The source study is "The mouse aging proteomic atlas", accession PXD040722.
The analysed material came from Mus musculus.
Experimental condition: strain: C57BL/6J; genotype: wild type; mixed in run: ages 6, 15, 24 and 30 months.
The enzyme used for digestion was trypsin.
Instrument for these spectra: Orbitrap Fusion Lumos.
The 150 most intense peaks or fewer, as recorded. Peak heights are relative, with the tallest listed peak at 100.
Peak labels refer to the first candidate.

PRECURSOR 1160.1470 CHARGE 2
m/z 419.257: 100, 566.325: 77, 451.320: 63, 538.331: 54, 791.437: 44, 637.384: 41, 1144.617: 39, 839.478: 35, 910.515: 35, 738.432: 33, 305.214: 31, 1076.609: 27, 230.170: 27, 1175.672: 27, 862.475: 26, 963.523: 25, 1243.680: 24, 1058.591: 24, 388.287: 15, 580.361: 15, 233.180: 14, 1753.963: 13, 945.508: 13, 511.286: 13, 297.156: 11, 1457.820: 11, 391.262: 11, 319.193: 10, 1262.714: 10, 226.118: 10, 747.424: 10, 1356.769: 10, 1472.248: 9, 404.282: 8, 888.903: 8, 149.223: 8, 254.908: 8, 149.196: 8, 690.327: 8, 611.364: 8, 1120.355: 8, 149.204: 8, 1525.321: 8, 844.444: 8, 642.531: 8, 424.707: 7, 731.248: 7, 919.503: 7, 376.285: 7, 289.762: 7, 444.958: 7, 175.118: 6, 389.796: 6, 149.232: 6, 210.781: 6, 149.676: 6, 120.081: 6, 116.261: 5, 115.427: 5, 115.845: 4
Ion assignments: 451.320 -> y1 +K(tmtpro); 580.361 -> y2 +E; 637.384 -> y3 +G; 738.432 -> y4 +T; 839.478 -> y5 +T; 910.515 -> y6 +A; 1144.617 -> y8 +SF; 1243.680 -> y9 +V; 1356.769 -> y10 +L; 1457.820 -> y11 +T; 1753.963 -> y14 +PQA; 419.257 -> b1 +(tmtpro)-N; 566.325 -> b2 +F; 791.437 -> b4 +PQ; 862.475 -> b5 +A; 963.523 -> b6 +T; 1076.609 -> b7 +L; 1175.672 -> b8 +V; 1262.714 -> b9 +S; 945.508 -> b6-H2O; 1058.591 -> b7-H2O; 391.262 -> a1; 538.331 -> a2; 226.118 -> internal PQ; 297.156 -> internal PQA; 511.286 -> internal PQATL; 120.081 -> imm. F; 305.214 -> whole tag
Peptide call: (tmtpro)-NFPQATLVSFATTGEK(tmtpro) - 0.99
Elemental formula: C93[13C]14H169N21[15N]4O31; Share of listed intensity explained: 75%; Bonds covered: 14 of 15; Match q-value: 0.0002; Protein: ER membrane protein complex subunit 1 (Emc1, Q8C7X2); Protein positions: 316-331; Organism: Mus musculus; Residues the ladder does not order: P3-Q4